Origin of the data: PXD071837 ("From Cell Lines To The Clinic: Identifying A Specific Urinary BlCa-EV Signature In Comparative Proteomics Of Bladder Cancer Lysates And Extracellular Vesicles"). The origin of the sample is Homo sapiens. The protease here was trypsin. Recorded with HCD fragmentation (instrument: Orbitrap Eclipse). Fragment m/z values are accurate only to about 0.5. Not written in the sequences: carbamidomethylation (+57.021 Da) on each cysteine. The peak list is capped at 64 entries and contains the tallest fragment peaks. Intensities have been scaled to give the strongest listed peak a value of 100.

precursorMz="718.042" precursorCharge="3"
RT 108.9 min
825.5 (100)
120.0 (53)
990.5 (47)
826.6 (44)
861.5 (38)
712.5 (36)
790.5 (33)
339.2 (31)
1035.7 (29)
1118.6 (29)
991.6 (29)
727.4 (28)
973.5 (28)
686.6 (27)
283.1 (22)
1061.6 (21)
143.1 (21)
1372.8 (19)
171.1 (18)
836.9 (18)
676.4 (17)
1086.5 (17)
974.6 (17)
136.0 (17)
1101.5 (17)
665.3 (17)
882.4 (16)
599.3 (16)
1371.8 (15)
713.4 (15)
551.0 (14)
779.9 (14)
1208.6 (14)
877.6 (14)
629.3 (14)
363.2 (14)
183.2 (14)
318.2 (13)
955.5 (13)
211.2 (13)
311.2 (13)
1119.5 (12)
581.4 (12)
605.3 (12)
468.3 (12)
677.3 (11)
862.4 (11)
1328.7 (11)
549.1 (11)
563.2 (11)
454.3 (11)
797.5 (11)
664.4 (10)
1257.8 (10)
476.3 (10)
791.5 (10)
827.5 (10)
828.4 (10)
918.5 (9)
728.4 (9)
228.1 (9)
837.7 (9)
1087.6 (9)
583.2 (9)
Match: AVFYNSVNGIIFVHDLTN(deam)K
Confidence in the match: highly likely
PTMs: deamidation on N18
Molecular formula: C100H150N24O29
Calculated monoisotopic mass: 2151.1001 Da
Explained intensity: 21%
Bonds covered: 8 of 18
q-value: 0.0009
Protein: Rab-like protein 3 (RABL3, Q5HYI8)
Protein's organism: Homo sapiens
Observed mass: 2151.104 Da
Order taken from the database: A1-V2, S6-V7, G9-D15, T17-K19
Peak labels:
825.5 (100) ?
120.0 (53) immonium F
990.5 (47) ?
826.6 (44) ?
861.5 (38) ?
712.5 (36) ?
790.5 (33) ?
339.2 (31) ?
1035.7 (29) ?
1118.6 (29) ?
991.6 (29) ?
727.4 (28) ?
973.5 (28) ?
686.6 (27) y12^2
283.1 (22) ?
1061.6 (21) ?
143.1 (21) a2
1372.8 (19) ?
171.1 (18) b2
836.9 (18) y15^2
676.4 (17) ?
1086.5 (17) ?
974.6 (17) ?
136.0 (17) immonium Y
1101.5 (17) ?
665.3 (17) b6-NH3
882.4 (16) ?
599.3 (16) ?
1371.8 (15) y12
713.4 (15) ?
551.0 (14) ?
779.9 (14) y14^2
1208.6 (14) ?
877.6 (14) ?
629.3 (14) y11^2
363.2 (14) y3
183.2 (14) ?
318.2 (13) b3
955.5 (13) ?
211.2 (13) ?
311.2 (13) ?
1119.5 (12) ?
581.4 (12) ?
605.3 (12) ?
468.3 (12) ?
677.3 (11) ?
862.4 (11) ?
1328.7 (11) ?
549.1 (11) ?
563.2 (11) ?
454.3 (11) ?
797.5 (11) ?
664.4 (10) ?
1257.8 (10) y11
476.3 (10) y4
791.5 (10) ?
827.5 (10) ?
828.4 (10) ?
918.5 (9) ?
728.4 (9) ?
228.1 (9) ?
837.7 (9) ?
1087.6 (9) ?
583.2 (9) ?